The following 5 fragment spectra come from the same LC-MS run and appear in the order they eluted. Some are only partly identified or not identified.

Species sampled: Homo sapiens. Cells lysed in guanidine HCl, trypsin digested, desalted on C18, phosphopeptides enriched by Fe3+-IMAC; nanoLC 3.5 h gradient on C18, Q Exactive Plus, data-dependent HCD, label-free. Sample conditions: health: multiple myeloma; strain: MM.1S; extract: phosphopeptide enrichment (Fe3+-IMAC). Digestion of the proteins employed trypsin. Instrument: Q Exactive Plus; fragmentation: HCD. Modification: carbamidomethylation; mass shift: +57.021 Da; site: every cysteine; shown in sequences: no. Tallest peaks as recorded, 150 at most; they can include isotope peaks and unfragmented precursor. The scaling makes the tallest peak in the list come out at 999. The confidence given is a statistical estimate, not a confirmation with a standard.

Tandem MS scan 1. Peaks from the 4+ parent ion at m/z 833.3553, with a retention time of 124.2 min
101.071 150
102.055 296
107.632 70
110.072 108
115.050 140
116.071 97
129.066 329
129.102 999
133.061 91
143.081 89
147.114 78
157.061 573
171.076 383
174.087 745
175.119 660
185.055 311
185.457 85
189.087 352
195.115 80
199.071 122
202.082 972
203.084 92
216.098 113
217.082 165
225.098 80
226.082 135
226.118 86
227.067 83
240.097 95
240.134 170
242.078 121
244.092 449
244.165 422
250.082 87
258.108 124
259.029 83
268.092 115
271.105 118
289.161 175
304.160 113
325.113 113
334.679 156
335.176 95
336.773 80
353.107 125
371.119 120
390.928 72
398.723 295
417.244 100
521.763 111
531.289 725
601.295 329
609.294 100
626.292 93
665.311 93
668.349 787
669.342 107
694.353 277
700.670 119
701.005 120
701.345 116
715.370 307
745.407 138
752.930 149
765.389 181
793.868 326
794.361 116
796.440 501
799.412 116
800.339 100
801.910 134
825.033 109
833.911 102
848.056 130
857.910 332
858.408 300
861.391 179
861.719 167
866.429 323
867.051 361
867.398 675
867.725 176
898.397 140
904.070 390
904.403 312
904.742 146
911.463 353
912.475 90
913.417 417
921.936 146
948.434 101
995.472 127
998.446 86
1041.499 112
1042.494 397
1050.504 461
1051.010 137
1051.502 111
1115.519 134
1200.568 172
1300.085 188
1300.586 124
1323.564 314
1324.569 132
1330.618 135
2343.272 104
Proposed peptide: NSSTDQGS[+79.9663]DEEGSLQKEQESAMDKHNLER picked at isotope +1 (prob. 0.70) / NSS[+79.9663]TDQGSDEEGSLQKEQESAMDKHNLER picked at isotope +1 (prob. 0.15) / NSSTDQGSDEEGS[+79.9663]LQKEQESAMDKHNLER picked at isotope +1 (prob. 0.10)
The fragments leave the site open.
Ion assignments, taking the likeliest candidate: y_1 = 175.119; y_2 = 304.160; y_3 = 417.244; y_4 = 531.289; y_5 = 668.349; y_5 2+ = 334.679; y_6 = 796.440; y_6 2+ = 398.723; y_7 = 911.463; y_8 = 1042.494; y_8 2+ = 521.763; y_10 = 1200.568; y_11 2+ = 665.311; y_13 2+ = 793.868; y_14 2+ = 857.910; y_15 2+ = 921.936; y_18 2+ = 1050.504; y_18 3+ = 700.670; y_21 3+ = 825.033; b_2 = 202.082; y_15-NH3 2+ = 913.417; y_18-H2O 2+ = 1041.499; y_23-H3PO4 2+ = 1300.085; b_2-NH3 = 185.055; b_3-H2O = 271.105; a_2 = 174.087; int ST-H2O = 171.076; int ST = 189.087; int TD-H2O = 199.071; int AM = 203.084; int DQ-CO = 216.098; int TD = 217.082; int EQ-H2O = 240.097; int DQ = 244.092; int EQ = 258.108; immonium Q = 101.071; immonium E = 102.055; immonium H = 110.072; y_18 3+ 13C = 701.005; y_18 3+ 13C2 = 701.345; y_14 2+ 13C = 858.408; y_18 2+ 13C = 1051.010; y_23-H3PO4 2+ 13C = 1300.586

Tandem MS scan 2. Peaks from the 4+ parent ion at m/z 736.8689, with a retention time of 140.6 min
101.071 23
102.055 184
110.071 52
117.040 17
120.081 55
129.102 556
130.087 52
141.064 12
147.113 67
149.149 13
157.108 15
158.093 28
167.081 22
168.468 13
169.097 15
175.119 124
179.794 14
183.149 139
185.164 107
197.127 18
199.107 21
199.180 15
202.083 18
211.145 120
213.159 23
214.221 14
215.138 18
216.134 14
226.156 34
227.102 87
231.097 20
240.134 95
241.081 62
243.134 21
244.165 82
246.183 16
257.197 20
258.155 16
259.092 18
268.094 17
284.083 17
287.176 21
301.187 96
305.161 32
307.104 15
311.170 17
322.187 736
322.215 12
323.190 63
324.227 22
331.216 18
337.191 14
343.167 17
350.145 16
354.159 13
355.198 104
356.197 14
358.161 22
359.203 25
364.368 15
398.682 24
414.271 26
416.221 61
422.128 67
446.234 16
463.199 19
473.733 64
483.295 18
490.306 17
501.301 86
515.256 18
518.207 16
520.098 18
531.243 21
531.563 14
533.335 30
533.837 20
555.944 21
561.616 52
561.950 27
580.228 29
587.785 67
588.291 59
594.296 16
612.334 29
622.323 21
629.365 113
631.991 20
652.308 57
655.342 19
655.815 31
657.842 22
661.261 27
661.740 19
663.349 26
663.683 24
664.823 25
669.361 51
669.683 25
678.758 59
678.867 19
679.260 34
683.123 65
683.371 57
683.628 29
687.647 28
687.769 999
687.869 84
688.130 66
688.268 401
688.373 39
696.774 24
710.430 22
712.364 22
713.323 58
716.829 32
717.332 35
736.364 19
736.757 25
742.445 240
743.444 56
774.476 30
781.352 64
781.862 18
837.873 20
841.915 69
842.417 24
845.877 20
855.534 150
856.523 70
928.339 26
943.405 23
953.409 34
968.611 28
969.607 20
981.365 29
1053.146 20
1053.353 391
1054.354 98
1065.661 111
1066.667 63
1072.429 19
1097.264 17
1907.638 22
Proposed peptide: TRTS[+79.9663]SS[+79.9663]ETEEKKPEKPLILQSLGPK picked at isotope +1 (prob. 0.25) / TRTS[+79.9663]SSET[+79.9663]EEKKPEKPLILQSLGPK picked at isotope +1 (prob. 0.20) / TRTSS[+79.9663]S[+79.9663]ETEEKKPEKPLILQSLGPK picked at isotope +1 (prob. 0.20) / TRTSS[+79.9663]SET[+79.9663]EEKKPEKPLILQSLGPK picked at isotope +1 (prob. 0.15)
The fragments leave the site open.
Ion assignments, taking the likeliest candidate: y_1 = 147.113; y_2 = 244.165; y_3 = 301.187; y_4 = 414.271; y_5 = 501.301; y_6 = 629.365; y_7 = 742.445; y_8 = 855.534; y_9 = 968.611; y_10 = 1065.661; y_10 2+ = 533.335; y_13 2+ = 710.430; y_14 2+ = 774.476; b_2 = 258.155; b_3 = 359.203; y_1-H2O = 129.102; y_1-NH3 = 130.087; y_2-H2O = 226.156; y_5-H2O = 483.295; y_6-NH3 = 612.334; b_5-H3PO4 = 515.256; immonium Q = 101.071; immonium E = 102.055; y_10 2+ 13C = 533.837; y_7 13C = 743.444; y_9 13C = 969.607; y_10 13C = 1066.667

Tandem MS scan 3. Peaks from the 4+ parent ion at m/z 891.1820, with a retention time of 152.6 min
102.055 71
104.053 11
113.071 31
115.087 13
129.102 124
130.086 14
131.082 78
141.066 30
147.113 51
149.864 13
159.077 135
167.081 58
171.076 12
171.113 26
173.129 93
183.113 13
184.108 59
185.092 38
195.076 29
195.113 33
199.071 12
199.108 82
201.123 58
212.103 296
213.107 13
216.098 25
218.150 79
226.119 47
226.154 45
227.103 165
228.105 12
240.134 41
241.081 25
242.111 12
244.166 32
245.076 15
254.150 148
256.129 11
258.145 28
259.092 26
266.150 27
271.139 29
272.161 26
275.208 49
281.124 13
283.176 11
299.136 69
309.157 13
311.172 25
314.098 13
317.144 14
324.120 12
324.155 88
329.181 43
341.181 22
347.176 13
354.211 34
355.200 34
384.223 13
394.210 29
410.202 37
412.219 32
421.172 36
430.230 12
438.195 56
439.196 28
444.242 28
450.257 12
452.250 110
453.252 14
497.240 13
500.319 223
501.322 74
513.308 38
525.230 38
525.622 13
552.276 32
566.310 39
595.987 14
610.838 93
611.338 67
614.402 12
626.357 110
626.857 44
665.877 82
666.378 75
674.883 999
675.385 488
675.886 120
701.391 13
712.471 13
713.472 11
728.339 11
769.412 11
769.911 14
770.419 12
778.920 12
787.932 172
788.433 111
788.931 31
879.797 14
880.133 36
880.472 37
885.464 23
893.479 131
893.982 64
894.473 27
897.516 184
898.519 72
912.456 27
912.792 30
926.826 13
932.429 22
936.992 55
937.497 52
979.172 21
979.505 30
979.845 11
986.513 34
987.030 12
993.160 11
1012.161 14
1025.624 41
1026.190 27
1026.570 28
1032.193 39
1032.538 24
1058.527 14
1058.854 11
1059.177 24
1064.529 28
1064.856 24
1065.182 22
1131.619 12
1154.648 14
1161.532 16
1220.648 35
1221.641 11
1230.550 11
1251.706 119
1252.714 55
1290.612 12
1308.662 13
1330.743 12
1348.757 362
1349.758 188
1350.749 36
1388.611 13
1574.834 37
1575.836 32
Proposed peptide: ASLGTGTAS[+79.9663]PRTS[+79.9663]LEVSPNPEPPEKPVRTPEAK picked at isotope +1 (prob. 0.30) / ASLGTGT[+79.9663]AS[+79.9663]PRTSLEVSPNPEPPEKPVRTPEAK picked at isotope +1 (prob. 0.15) / ASLGTGTAS[+79.9663]PRT[+79.9663]SLEVSPNPEPPEKPVRTPEAK picked at isotope +1 (prob. 0.15) / ASLGT[+79.9663]GTAS[+79.9663]PRTSLEVSPNPEPPEKPVRTPEAK picked at isotope +1 (prob. 0.10)
The fragments leave the site open.
Ion assignments, taking the likeliest candidate: y_1 = 147.113; y_2 = 218.150; y_4 = 444.242; y_6 = 701.391; y_8 = 897.516; y_9 2+ = 513.308; y_10 = 1154.648; y_11 = 1251.706; y_11 2+ = 626.357; y_12 = 1348.757; y_12 2+ = 674.883; y_12 3+ = 450.257; y_14 = 1574.834; y_14 2+ = 787.932; y_14 3+ = 525.622; y_16 2+ = 893.479; y_16 3+ = 595.987; y_17 2+ = 936.992; y_24 3+ = 912.456; b_2 = 159.077; b_3 = 272.161; b_4 = 329.181; b_5 = 430.230; y_1-H2O = 129.102; y_1-NH3 = 130.086; y_2-NH3 = 201.123; y_12-H2O = 1330.743; y_12-H2O 2+ = 665.877; y_14-H2O 2+ = 778.920; b_2-H2O = 141.066; b_3-H2O = 254.150; b_4-H2O = 311.172; b_5-H2O = 412.219; a_2 = 131.082; a_3 = 244.166; int SP-H2O = 167.081; int LG = 171.113; int PN-CO = 184.108; int SP = 185.092; int PP = 195.113; int TP = 199.108; int PN = 212.103; int GTG = 216.098; int KP = 226.154; int PE = 227.103; int EK-H2O = 240.134; int EK = 258.145; int SPN-H2O = 281.124; int SPN = 299.136; int PNP = 309.157; int GTGT = 317.144; int PEP = 324.155; int PEK = 355.200; int PNPE = 438.195; int PPEK = 452.250; immonium E = 102.055; int PN 13C = 213.107; int PE 13C = 228.105; int PNPE 13C = 439.196; int PPEK 13C = 453.252; y_11 2+ 13C = 626.857; y_12-H2O 2+ 13C = 666.378; y_12 2+ 13C = 675.385; y_12 2+ 13C2 = 675.886; y_14 2+ 13C = 788.433; y_14 2+ 13C2 = 788.931; y_16 2+ 13C = 893.982; y_8 13C = 898.519; y_24 3+ 13C = 912.792; y_17 2+ 13C = 937.497; y_11 13C = 1252.714; y_12 13C = 1349.758; y_14 13C = 1575.836

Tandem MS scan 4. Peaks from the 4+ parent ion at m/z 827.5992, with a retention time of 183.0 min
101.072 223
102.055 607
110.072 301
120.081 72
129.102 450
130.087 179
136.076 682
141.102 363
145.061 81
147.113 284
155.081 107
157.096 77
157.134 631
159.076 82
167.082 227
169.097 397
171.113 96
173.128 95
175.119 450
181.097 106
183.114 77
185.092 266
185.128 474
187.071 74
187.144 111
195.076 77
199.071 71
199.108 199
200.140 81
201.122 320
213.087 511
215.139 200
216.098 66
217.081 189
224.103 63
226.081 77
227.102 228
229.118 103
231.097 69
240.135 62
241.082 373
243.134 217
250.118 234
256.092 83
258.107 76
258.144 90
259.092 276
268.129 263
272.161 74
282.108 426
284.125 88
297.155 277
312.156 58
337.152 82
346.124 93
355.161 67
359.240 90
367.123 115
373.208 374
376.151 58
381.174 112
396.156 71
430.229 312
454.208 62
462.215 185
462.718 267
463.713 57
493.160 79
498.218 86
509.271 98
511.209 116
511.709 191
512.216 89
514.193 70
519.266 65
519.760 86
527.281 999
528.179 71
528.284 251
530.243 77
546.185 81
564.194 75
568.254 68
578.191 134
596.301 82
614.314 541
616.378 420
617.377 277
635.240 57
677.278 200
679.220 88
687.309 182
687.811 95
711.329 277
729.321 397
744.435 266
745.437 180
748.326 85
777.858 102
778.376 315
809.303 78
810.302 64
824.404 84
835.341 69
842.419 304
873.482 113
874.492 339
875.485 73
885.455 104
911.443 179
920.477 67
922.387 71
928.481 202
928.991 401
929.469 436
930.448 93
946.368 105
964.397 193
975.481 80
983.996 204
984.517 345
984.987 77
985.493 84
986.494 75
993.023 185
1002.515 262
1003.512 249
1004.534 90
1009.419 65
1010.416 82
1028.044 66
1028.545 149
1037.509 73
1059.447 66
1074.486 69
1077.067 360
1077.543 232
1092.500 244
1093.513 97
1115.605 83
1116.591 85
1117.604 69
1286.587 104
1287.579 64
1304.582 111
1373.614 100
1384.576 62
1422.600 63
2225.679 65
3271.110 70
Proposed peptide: ALSEEM[+15.9949]ADTLEEGSASPTS[+79.9663]PDYSLDSPGPEK picked at isotope +1 (prob. 0.65) / ALSEEM[+15.9949]ADTLEEGSAS[+79.9663]PTSPDYSLDSPGPEK picked at isotope +1 (prob. 0.10) / ALSEEM[+15.9949]ADTLEEGSASPTSPDYS[+79.9663]LDSPGPEK picked at isotope +1 (prob. 0.05)
The fragments leave the site open.
Ion assignments, taking the likeliest candidate: y_1 = 147.113; y_3 = 373.208; y_4 = 430.229; y_5 = 527.281; y_6 = 614.314; y_8 = 842.419; y_9 = 929.469; y_12 = 1304.582; y_15 2+ = 835.341; b_2 = 185.128; b_3 = 272.161; b_5 = 530.243; b_6 = 677.278; b_7 = 748.326; b_9 = 964.397; y_1-H2O = 129.102; y_1-NH3 = 130.087; y_2-H2O = 258.144; y_5-H2O = 509.271; y_6-H2O = 596.301; y_7-H2O = 711.329; y_8-H2O = 824.404; y_9-H2O = 911.443; y_12-H2O = 1286.587; y_13-H3PO4 = 1373.614; y_13-H3PO4 2+ = 687.309; b_9-H2O = 946.368; b_10-H2O = 1059.447; a_2 = 157.134; int GSA = 216.098; int GPE = 284.125; int SEE = 346.124; int PDY = 376.151; int PGPE = 381.174; int SEEM[+15.9949] = 493.160; immonium E = 102.055; immonium Y = 136.076; y_5 13C = 528.284; y_13-H3PO4 2+ 13C = 687.811

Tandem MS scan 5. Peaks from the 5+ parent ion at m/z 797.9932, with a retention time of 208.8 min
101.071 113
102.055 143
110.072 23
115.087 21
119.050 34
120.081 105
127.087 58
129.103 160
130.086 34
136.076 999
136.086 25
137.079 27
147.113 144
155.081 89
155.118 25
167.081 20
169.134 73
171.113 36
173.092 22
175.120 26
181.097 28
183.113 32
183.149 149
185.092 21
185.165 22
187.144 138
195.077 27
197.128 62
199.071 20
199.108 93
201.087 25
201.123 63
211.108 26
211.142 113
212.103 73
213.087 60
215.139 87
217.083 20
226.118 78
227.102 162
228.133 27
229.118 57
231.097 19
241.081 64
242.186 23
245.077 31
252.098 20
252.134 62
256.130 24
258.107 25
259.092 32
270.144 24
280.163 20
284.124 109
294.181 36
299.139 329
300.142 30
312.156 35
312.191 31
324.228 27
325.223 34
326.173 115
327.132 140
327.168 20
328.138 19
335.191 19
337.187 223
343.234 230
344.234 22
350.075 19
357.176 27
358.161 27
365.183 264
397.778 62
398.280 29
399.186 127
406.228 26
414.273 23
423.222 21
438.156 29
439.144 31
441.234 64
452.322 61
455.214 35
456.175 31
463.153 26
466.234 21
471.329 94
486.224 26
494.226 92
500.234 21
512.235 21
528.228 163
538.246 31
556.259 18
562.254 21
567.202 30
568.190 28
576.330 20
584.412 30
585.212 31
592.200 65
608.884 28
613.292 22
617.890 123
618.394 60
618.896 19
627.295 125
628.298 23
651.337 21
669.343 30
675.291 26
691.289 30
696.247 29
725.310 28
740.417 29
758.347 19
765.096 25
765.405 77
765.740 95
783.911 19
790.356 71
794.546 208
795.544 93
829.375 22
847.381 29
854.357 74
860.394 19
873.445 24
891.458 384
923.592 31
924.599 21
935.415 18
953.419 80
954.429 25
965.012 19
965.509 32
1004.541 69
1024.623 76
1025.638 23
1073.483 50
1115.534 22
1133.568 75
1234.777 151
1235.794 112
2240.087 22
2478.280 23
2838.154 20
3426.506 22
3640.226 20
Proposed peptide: YYPTAEEVY[+79.9663]GPEVETIVQEEDTQPLTEPIIKPVK picked at isotope +1 (prob. 0.40) / YYPTAEEVYGPEVET[+79.9663]IVQEEDTQPLTEPIIKPVK picked at isotope +1 (prob. 0.25) / YYPTAEEVYGPEVETIVQEEDT[+79.9663]QPLTEPIIKPVK picked at isotope +1 (prob. 0.20)
The fragments leave the site open.
Ion assignments, taking the likeliest candidate: y_1 = 147.113; y_3 = 343.234; y_4 = 471.329; y_5 = 584.412; y_7 = 794.546; y_7 2+ = 397.778; y_8 = 923.592; y_9 = 1024.623; y_11 = 1234.777; y_11 2+ = 617.890; b_2 = 327.132; b_6 = 725.310; b_7 = 854.357; b_8 = 953.419; y_1-H2O = 129.103; y_1-NH3 = 130.086; y_3-H2O = 325.223; y_11-H2O 2+ = 608.884; b_8-H2O = 935.415; a_2 = 299.139; int PTA-H2O = 252.134; int PTA = 270.144; int GPE = 284.124; int PLT-H2O = 294.181; int PLT = 312.191; int PII = 324.228; int PEV = 326.173; int TQP = 327.168; int VQE = 357.176; int EEV = 358.161; int PTAE = 399.186; int PLTE = 441.234; int PIIK = 452.322; int PEVE = 455.214; int PTAEE = 528.228; int PEVET = 556.259; int PTAEEV = 627.295; int PEVETI = 669.343; immonium Q = 101.071; immonium E = 102.055; immonium Y = 136.076; immonium Y 13C = 137.079; a_2 13C = 300.142; b_2 13C = 328.138; y_7 2+ 13C = 398.280; y_11 2+ 13C = 618.394; y_11 2+ 13C2 = 618.896; int PTAEEV 13C = 628.298; y_7 13C = 795.544; y_8 13C = 924.599; b_8 13C = 954.429